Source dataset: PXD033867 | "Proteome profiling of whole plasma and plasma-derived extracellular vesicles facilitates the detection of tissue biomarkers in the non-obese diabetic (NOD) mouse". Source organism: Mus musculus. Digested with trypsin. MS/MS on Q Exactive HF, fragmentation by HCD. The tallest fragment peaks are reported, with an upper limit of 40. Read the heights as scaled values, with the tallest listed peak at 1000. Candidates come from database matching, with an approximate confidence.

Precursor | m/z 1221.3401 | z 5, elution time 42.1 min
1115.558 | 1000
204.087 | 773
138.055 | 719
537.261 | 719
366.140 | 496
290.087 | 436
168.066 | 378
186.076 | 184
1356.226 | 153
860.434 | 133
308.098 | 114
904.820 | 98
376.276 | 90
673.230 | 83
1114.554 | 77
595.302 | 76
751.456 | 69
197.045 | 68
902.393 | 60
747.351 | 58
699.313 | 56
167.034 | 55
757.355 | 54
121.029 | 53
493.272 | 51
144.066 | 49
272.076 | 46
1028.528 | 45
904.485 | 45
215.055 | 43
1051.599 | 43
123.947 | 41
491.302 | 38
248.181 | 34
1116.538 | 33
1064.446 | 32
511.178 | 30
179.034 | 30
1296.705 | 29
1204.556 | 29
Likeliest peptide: unknown
Neutral mass: 6101.664 Da